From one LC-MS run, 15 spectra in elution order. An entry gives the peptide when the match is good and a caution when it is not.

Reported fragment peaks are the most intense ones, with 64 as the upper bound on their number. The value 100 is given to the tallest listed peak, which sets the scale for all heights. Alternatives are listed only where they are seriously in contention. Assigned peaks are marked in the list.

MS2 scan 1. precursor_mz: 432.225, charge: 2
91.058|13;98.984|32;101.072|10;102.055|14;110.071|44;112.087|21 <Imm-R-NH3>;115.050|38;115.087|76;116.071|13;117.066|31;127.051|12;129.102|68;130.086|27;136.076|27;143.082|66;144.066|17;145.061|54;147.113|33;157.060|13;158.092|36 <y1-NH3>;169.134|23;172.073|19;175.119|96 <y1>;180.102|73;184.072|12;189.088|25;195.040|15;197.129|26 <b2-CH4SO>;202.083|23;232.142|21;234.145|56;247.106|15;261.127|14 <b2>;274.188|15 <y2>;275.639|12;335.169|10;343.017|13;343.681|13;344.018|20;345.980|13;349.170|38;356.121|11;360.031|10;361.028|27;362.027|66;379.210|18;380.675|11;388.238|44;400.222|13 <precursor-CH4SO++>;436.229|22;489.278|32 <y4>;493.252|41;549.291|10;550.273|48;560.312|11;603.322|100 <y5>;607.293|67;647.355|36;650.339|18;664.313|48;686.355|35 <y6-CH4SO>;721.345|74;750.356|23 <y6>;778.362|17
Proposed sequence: IM(ox)NTNVR (toss-up) or LM(ox)NTNVR (toss-up)
Leucine and isoleucine cannot be told apart here.

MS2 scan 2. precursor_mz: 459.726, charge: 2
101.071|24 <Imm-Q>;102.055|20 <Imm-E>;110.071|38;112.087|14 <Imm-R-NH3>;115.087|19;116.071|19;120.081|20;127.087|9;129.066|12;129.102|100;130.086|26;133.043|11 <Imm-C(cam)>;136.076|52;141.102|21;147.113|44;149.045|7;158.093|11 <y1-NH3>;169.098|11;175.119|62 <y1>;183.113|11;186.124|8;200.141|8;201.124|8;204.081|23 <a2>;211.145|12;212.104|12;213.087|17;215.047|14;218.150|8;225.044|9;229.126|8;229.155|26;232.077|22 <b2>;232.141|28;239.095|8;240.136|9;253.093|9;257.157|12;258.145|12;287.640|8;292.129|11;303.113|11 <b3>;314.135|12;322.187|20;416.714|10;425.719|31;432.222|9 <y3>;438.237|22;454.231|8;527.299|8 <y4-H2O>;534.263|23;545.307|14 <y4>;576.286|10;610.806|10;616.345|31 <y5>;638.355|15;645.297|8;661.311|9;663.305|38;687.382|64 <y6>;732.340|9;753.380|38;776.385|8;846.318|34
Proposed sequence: AC(cam)AALQER (near certain)
Intensity explained: 26% | Order not fixed by the main ion series: A1-C2, Q6-E7

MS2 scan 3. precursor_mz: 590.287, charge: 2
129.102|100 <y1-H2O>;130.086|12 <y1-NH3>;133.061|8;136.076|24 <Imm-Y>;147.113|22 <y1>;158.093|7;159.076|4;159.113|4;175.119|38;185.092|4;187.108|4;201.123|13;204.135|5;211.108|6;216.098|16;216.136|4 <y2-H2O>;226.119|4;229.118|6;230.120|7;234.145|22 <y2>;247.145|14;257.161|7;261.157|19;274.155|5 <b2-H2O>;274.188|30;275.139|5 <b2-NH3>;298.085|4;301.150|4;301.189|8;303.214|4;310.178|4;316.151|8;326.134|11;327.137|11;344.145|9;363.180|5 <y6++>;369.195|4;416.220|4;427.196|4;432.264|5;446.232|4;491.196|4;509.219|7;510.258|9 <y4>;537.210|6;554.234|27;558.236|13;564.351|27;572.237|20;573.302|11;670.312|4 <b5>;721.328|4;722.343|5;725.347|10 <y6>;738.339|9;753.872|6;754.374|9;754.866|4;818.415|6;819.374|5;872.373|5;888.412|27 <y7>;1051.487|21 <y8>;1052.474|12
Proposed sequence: KYYSQFESK (near certain)
Intensity explained: 37% | Order not fixed by the main ion series: S4-Q5, F6-E7

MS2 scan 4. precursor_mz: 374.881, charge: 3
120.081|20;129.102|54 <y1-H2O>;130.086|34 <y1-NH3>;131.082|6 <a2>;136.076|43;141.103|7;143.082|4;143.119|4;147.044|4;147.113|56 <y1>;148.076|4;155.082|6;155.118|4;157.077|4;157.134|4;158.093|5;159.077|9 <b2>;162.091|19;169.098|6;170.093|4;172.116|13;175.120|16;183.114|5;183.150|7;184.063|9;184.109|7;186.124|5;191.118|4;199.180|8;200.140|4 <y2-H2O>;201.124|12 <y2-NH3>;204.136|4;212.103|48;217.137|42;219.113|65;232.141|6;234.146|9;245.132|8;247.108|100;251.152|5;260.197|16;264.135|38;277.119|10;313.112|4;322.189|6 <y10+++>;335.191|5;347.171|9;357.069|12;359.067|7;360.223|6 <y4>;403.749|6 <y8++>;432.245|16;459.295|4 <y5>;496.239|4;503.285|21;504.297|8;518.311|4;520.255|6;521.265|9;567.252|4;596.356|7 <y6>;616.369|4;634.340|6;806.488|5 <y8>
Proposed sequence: TGGTPLHVAAAK (near certain)
Intensity explained: 23% | Order not fixed by the main ion series: T1-G2, G3-T4, P5-L6

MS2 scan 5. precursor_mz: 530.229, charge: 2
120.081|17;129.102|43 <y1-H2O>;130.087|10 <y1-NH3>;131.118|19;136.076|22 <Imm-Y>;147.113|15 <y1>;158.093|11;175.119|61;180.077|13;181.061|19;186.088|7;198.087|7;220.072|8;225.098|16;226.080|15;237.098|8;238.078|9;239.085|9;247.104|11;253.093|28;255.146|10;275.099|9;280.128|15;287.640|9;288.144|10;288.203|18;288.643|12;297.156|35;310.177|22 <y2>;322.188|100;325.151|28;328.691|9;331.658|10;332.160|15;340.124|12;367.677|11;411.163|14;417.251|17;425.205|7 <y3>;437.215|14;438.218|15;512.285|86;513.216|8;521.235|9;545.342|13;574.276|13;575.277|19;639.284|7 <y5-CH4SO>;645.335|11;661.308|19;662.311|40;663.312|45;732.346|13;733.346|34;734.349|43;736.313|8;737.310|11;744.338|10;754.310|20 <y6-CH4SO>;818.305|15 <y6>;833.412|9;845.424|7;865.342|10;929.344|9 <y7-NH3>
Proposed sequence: IQDMM(ox)DYK (toss-up) or IQDM(ox)MDYK (toss-up)
The site of the modification is ambiguous.

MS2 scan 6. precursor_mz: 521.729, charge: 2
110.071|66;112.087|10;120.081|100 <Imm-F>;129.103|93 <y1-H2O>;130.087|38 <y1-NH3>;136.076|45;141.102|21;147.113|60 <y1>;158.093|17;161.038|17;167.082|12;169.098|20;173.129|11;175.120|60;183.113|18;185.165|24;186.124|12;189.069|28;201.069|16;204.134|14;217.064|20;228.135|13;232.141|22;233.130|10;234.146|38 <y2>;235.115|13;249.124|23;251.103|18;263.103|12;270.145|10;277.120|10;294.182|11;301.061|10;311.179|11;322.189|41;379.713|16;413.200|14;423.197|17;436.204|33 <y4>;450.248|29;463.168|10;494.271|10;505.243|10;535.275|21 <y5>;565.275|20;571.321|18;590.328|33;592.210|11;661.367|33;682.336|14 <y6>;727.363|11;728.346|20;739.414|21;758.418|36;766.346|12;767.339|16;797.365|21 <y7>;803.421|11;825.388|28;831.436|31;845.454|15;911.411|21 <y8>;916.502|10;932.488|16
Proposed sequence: MNDFVSDSK (near certain)
Intensity explained: 29% | Order not fixed by the main ion series: S6-D7

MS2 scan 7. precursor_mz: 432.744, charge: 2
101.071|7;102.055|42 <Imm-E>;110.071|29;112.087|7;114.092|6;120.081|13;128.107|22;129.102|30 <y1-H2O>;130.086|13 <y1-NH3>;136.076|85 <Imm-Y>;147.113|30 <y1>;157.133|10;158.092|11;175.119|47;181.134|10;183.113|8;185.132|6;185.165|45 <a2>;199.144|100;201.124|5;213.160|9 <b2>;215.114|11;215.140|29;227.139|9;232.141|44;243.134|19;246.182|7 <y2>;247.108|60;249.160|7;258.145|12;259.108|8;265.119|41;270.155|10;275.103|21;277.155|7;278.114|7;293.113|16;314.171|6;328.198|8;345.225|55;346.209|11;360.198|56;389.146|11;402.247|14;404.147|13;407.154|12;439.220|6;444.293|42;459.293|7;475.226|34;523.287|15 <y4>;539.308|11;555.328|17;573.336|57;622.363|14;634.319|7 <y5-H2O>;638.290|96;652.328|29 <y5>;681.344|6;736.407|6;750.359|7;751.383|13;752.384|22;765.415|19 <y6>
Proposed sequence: VLEYNVK (very likely) or LEYLAQK (long shot)
The fragments do not clearly separate these candidates.
Intensity explained: 23% | Order not fixed by the main ion series: Y4-N5

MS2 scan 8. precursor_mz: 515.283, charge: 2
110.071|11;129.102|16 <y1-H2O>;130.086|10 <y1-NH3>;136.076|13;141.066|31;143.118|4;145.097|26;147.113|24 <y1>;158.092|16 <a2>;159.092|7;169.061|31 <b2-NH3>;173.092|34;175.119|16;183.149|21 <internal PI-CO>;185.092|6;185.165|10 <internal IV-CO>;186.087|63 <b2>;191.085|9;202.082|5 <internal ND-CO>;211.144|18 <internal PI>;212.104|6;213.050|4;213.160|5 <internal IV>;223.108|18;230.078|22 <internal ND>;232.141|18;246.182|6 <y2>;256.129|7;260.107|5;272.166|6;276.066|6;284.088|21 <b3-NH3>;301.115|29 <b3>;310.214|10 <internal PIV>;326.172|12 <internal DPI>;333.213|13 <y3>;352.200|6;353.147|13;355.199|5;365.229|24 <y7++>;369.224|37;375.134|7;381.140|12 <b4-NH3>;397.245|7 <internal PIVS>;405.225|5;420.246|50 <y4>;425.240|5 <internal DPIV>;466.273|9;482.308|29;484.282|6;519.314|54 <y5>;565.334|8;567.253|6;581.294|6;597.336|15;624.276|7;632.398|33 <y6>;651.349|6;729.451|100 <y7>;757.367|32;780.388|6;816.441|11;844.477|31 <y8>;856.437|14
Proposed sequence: ANDPIVSSVK (near certain)
Intensity explained: 59% | Order not fixed by the main ion series: A1-N2
Probable co-eluting peptide: TAVC(cam)DIPPR/2 at m/z 514.76, with b2 173.092, y1 175.119, y3 369.224, y4 482.308, y5 597.336, y6 757.367, y7 856.437

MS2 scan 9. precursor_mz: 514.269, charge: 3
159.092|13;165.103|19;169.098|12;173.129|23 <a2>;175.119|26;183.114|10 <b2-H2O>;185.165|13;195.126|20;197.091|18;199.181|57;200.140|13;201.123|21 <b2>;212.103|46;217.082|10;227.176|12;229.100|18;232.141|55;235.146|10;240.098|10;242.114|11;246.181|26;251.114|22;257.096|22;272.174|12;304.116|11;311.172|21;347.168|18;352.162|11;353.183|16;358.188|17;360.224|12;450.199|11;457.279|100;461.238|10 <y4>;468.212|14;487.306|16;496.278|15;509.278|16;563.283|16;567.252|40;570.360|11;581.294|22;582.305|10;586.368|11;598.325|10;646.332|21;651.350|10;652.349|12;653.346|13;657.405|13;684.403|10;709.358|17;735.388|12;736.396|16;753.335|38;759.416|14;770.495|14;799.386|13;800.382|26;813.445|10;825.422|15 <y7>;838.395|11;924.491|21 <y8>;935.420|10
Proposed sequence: LSSESIVNHLGEQK (very likely)
Intensity explained: 8% | Order not fixed by the main ion series: L1-S2, S3-I6, N8-L10, G11-K14

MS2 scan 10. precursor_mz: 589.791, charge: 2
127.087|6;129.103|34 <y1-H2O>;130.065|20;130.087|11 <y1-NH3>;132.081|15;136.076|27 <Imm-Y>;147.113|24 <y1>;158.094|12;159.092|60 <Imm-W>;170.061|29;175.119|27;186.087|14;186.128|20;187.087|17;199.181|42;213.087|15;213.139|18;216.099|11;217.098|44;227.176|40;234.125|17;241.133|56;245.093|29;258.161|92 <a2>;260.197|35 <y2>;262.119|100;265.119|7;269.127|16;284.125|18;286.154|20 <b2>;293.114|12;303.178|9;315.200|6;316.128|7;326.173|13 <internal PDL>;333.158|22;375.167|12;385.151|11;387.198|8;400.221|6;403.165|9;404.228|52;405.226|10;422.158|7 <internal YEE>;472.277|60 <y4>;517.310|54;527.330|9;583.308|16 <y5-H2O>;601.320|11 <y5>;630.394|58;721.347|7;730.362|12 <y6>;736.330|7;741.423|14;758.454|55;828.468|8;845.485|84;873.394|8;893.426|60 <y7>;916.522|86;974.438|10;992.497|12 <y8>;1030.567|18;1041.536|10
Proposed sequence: WVYEEPDLK (near certain)
Intensity explained: 30% | Order not fixed by the main ion series: P6-D7
Probable co-eluting peptide: FNASQLITQR/2 at m/z 589.32, with y1 175.119, b2 262.119, y2 303.178, b3 333.158, y3 404.228, y4 517.310, y5 630.394, y6 758.454, y7 845.485, y8 916.522, y9 1030.567

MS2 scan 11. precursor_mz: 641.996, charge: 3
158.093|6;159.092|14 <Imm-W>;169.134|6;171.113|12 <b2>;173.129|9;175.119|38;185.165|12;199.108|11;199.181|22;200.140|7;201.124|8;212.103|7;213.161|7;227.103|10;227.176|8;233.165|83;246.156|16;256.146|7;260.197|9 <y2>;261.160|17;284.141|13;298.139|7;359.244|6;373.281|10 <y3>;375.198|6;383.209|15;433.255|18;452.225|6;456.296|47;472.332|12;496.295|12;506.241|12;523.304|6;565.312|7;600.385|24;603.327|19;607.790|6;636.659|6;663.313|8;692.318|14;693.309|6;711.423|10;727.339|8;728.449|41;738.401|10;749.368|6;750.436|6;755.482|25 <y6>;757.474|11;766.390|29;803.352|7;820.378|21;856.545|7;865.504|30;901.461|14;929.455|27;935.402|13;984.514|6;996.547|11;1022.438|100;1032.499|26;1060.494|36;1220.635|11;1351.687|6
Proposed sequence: LGNQHM(ox)QSEQPWVLLK (very likely)
Intensity explained: 7% | Order not fixed by the main ion series: L1-G2, N3-Q10, P11-V13, L15-K16
Probable co-eluting peptide: FISDQWMEAR/2 at m/z 641.80, with y1 175.119, y2 246.156, b2 261.160, y3 375.198, y4 506.241, y5 692.318, y6 820.378, y7 935.402, y8 1022.438

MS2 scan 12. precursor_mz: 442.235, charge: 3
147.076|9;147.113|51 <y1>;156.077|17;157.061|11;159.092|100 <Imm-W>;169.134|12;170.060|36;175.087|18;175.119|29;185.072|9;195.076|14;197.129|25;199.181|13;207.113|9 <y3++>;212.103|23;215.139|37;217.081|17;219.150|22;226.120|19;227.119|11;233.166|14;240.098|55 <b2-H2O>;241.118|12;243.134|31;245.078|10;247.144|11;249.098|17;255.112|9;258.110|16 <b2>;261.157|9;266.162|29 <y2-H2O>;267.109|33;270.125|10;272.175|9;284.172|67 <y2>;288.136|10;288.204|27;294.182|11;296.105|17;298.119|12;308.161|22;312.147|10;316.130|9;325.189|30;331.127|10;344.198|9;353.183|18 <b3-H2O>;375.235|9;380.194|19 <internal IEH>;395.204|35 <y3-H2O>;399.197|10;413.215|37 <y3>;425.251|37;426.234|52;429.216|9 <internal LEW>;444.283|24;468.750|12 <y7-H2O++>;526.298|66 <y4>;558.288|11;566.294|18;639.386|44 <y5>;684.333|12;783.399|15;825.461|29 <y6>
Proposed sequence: EQLEWLIEHK (near certain)
Intensity explained: 42% | Order not fixed by the main ion series: E1-Q2, L3-E4

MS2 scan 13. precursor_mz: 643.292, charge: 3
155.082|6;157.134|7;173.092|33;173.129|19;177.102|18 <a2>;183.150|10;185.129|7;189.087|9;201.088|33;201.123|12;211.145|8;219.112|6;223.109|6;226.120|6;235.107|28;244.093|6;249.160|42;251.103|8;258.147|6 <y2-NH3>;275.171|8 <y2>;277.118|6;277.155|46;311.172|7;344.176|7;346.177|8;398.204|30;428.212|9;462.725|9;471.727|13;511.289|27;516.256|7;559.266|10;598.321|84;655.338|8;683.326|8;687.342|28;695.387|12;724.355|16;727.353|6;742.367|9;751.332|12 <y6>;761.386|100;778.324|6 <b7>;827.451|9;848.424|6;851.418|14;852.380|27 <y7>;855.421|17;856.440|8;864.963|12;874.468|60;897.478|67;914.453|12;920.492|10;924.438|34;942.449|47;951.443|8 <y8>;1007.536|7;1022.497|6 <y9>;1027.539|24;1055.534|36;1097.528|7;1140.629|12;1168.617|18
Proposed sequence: GFDQQMAQAVTSEMEQK (very likely)
Intensity explained: 8% | Order not fixed by the main ion series: G1-A7, S12-E15, Q16-K17

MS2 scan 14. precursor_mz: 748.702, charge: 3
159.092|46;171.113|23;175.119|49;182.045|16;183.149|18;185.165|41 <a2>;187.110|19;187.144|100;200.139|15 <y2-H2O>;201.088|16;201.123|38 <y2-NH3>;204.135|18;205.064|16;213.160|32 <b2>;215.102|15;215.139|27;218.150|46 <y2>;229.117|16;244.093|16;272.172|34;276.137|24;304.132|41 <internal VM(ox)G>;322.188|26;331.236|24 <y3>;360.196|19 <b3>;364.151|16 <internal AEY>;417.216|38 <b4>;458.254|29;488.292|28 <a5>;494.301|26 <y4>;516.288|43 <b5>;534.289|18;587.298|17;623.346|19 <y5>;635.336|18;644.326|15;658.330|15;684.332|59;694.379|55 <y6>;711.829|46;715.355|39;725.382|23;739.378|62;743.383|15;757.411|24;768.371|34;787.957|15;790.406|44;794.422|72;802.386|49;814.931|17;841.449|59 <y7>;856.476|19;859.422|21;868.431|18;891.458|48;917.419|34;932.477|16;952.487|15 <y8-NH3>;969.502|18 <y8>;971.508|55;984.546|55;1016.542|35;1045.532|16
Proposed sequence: LVM(ox)GVIGDSGDTNQFAEYIAK (near certain)
Intensity explained: 29% | Order not fixed by the main ion series: L1-V2, I6-N13, A20-K21

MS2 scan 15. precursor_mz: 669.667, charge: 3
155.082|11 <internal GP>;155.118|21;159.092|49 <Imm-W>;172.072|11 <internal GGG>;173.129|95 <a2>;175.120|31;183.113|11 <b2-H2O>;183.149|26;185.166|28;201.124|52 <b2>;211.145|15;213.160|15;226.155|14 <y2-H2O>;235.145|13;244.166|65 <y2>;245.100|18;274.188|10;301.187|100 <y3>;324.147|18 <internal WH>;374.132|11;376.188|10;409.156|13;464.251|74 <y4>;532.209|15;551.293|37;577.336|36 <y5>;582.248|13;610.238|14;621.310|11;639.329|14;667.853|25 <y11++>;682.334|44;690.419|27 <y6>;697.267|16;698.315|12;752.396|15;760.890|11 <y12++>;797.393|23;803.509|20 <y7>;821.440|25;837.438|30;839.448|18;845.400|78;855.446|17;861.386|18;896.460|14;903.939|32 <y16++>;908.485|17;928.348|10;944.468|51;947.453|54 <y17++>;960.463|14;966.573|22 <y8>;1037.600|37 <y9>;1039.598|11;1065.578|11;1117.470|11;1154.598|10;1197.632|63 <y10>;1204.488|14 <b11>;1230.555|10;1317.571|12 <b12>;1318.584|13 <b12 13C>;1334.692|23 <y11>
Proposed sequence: LSGGGDWHC(cam)AYLLLYGPK (near certain)
Intensity explained: 54% | Order not fixed by the main ion series: G3-D6, P17-K18
Probable co-eluting peptide: IVSM(ox)HALSPIVYMNYVR/3 at m/z 670.35, with y1 175.120, b2 213.160, y2 274.188, y4 551.293, y5 682.334, y6 845.400, b8 855.446, y7 944.468, b10 1065.578, y9 1154.598

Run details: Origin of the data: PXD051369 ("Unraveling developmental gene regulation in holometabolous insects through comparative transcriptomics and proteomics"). The sample material stems from Bombyx mori. Cryo-milled whole animals lysed in LDS/DTT, short NuPAGE gel run, in-gel trypsin digestion, C18 StageTips; 50 cm C18 nanoLC, Orbitrap Exploris 480, positive mode, top-20 DDA; MaxQuant LFQ. Sample conditions: material: whole animal; time: egg, freshly laid (white); stage: egg. Protein cleavage by trypsin. The instrument was Orbitrap Exploris 480, and the fragmentation method was HCD.